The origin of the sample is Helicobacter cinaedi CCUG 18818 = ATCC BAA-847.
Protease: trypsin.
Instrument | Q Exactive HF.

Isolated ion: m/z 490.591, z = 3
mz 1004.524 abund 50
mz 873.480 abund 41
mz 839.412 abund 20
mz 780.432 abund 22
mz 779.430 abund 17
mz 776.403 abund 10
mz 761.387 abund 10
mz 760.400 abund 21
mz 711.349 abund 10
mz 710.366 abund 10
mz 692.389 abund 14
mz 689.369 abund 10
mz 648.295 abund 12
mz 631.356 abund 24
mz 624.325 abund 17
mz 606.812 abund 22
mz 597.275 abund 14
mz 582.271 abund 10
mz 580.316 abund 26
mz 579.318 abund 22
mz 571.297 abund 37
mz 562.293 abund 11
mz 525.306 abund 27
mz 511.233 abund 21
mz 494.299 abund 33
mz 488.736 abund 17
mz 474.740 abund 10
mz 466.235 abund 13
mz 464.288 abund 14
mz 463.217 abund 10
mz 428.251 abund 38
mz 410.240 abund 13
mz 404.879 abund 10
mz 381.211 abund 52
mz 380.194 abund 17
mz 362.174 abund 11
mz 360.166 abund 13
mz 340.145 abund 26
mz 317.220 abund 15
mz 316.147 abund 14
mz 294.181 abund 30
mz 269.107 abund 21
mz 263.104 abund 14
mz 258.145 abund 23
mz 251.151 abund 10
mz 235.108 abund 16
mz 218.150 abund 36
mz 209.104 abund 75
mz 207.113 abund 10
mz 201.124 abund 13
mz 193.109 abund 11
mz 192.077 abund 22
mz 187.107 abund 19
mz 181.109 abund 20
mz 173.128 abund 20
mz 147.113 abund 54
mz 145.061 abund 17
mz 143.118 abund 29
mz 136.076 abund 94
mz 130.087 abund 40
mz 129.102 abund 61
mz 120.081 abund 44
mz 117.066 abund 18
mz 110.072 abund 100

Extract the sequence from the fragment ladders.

For precursor m/z 490.591 and charge 3+: neutral mass 1468.751 Da.

Stepping through the y ions from the C-terminus, beginning from water plus a proton (19.018):
y1 147.113: +128.095 = K
y2 294.181: +147.068 = F
y3 381.211: +87.030 = S
y4 494.299: +113.088 = L/I
y5 631.356: +137.057 = H
y6 760.400: +129.044 = E
y7 873.480: +113.080 = L/I
y8 1004.524: +131.044 = M
How far from the last y ion to MH+? 465.23 = a gap, not read here

b fragments, read from the N-terminus, starting with one proton (1.007):
b2 145.061: +144.054 = a mass that would fit G + S
b3 258.145: +113.084 = L/I
b5 466.235: +208.090 = a mass that would fit A + H
b6 597.275: +131.040 = M
b7 710.366: +113.091 = L/I
b8 839.412: +129.046 = E

So far the sequence reads [144.054 Da]L[208.090 Da]MLEHLSFK, with masses in place of the unread parts. L = Leu or Ile.

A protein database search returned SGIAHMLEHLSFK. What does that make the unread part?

144.054 Da is SG, whose residues add up to 144.053.
208.090 Da is AH, whose residues add up to 208.096.
Whole peptide: calculated 1468.750 Da, measured 1468.751.

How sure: 99%
Ions assigned:
| m/z | ion |
|---|---|
| 147.113 | y(1) |
| 294.181 | y(2) |
| 381.211 | y(3) |
| 494.299 | y(4) |
| 631.356 | y(5) |
| 760.400 | y(6) |
| 873.480 | y(7) |
| 1004.524 | y(8) |
| 571.297 | y(9)++ |
| 606.812 | y(10)++ |
| 404.879 | y(10)+++ |
| 145.061 | b(2) |
| 258.145 | b(3) |
| 466.235 | b(5) |
| 597.275 | b(6) |
| 710.366 | b(7) |
| 839.412 | b(8) |
| 488.736 | b(9)++ |
| 129.102 | y(1)-H2O |
| 130.087 | y(1)-NH3 |
| 562.293 | y(9)-H2O++ |
| 117.066 | a(2) |
| 173.128 | internal-LS-CO |
| 181.109 | internal-AH-CO |
| 201.124 | internal-LS |
| 207.113 | internal-SF-CO |
| 209.104 | internal-AH |
| 235.108 | internal-SF |
| 251.151 | internal-HL |
| 269.107 | internal-HM |
| 340.145 | internal-AHM |
| 380.194 | internal-LEH |
| 511.233 | internal-HMLE |
| 110.072 | immonium H |
| 120.081 | immonium F |